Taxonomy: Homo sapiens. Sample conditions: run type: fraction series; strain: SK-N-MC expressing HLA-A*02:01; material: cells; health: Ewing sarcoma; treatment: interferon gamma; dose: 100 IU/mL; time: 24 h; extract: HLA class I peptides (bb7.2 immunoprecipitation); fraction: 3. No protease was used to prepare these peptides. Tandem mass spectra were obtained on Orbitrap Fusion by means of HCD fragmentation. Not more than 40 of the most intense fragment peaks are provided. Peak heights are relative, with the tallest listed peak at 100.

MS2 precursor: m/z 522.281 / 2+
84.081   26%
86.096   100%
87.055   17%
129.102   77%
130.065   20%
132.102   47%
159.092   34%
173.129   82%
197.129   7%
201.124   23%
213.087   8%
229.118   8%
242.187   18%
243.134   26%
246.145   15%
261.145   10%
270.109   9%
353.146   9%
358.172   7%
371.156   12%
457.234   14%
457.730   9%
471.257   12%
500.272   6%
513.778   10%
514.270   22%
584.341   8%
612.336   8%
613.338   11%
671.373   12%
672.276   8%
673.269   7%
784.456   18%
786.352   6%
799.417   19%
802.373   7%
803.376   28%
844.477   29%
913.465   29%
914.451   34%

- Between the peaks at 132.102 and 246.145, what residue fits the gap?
  Observed difference: 114.043. Matching residue: asparagine (N). Residue mass: 114.043.

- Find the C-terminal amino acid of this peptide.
  Leucine or isoleucine, L/I.

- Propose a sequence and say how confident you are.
  KLPDGTWNL - very strong, 99%

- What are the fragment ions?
  86.096 is immonium L/I; 132.102 is y1; 159.092 is immonium W; 84.081 is immonium K-NH3; 242.187 is b2; 87.055 is immonium N; 246.145 is y2; 371.156 is internal PDGT; 270.109 is internal PDG; 584.341 is a6; 612.336 is b6; 229.118 is y2-NH3; 802.373 is y7